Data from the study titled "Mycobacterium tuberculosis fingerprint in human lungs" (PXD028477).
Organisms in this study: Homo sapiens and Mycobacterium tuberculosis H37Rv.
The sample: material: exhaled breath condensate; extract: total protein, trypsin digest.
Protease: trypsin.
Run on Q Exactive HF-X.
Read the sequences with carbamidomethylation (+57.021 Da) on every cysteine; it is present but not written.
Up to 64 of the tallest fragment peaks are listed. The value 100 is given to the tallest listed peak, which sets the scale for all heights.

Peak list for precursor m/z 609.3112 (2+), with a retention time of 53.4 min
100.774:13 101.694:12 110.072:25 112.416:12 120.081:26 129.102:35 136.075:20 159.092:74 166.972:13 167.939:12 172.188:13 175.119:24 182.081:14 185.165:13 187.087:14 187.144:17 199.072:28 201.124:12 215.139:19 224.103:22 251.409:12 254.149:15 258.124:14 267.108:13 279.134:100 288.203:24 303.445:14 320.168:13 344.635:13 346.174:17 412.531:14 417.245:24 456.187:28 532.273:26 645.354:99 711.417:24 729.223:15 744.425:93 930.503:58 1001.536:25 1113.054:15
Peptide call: ESAWVIDELR
Estimated confidence: firm, 99%
Calculated monoisotopic mass: 1216.6088 Da; Bonds covered: 8 of 9; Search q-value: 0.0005; From protein: Uncharacterized protein Rv2226 (Rv2226, P9WLH9); Protein's organism: Mycobacterium tuberculosis; Neutral mass: 1216.608 Da
Fragment matches: 159.092 W immonium | 175.119 y1 | 199.072 b2-H2O | 258.124 internal AW | 288.203 y2 | 417.245 y3 | 456.187 b4-H2O | 532.273 y4 | 645.354 y5 | 744.425 y6 | 930.503 y7 | 1001.536 y8